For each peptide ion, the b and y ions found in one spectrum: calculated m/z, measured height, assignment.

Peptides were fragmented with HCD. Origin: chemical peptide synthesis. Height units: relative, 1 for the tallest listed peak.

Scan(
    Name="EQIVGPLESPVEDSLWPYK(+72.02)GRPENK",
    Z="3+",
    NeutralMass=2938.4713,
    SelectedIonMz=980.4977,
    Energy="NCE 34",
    peak_list=[
    (147.113,0.05,"y1"),
    (258.108,0.75,"b2"),
    (261.156,0.04,"y2"),
    (371.193,0.27,"b3"),
    (470.261,0.03,"b4"),
    (487.251,0.06,"y4"),
    (527.282,0.01,"b5"),
    (580.807,0.08,"y9 2+"),
    (643.352,0.02,"y5"),
    (673.846,0.05,"y10 2+"),
    (700.374,0.18,"y6"),
    (831.418,0.01,"y13 2+"),
    (895.939,0.01,"y14 2+"),
    (900.490,0.08,"y7"),
    (994.000,0.08,"y16 2+"),
    (1037.516,0.08,"y17 2+"),
    (1063.553,0.08,"y8"),
    (1102.037,0.02,"y18 2+"),
    (1158.579,0.01,"y19 2+"),
    (1160.606,1.00,"y9"),
    (1207.105,0.07,"y20 2+"),
    (1227.121,0.02,"b21 2+"),
    (1235.616,0.10,"y21 2+"),
    (1275.647,0.02,"b22 2+"),
    (1285.150,0.03,"y22 2+"),
    (1341.692,0.01,"y23 2+"),
    (1346.685,0.27,"y10"),
    (1459.769,0.04,"y11"),
    (1546.801,0.12,"y12"),
    (1661.828,0.05,"y13"),
    (1790.871,0.03,"y14"),
    (1889.939,0.01,"y15"),
    (1986.992,0.06,"y16")
]
)

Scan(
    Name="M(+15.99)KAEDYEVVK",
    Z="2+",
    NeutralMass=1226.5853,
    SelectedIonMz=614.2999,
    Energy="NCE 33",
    peak_list=[
    (147.113,0.62,"y1"),
    (246.181,0.40,"y2"),
    (276.138,0.31,"b2"),
    (296.126,0.04,"b5 2+"),
    (345.250,0.17,"y3"),
    (347.175,0.15,"b3"),
    (540.782,0.06,"y9 2+"),
    (541.247,0.14,"b9 2+"),
    (591.244,0.06,"b5"),
    (637.356,0.17,"y5"),
    (752.383,0.19,"y6"),
    (754.308,0.06,"b6"),
    (881.425,0.47,"y7"),
    (883.350,0.22,"b7"),
    (952.462,1.00,"y8"),
    (982.419,0.23,"b8"),
    (1080.557,0.09,"y9")
]
)

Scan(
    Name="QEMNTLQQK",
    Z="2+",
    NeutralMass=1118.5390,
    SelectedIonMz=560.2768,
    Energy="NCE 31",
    peak_list=[
    (147.113,0.92,"y1"),
    (258.108,0.66,"b2"),
    (275.171,0.76,"y2"),
    (366.206,0.04,"y6 2+"),
    (389.149,0.17,"b3"),
    (403.230,0.55,"y3"),
    (496.247,0.05,"y8 2+"),
    (516.314,0.97,"y4"),
    (604.240,0.04,"b5"),
    (617.362,1.00,"y5"),
    (731.405,0.91,"y6"),
    (862.445,0.63,"y7"),
    (973.441,0.12,"b8"),
    (991.488,0.33,"y8")
]
)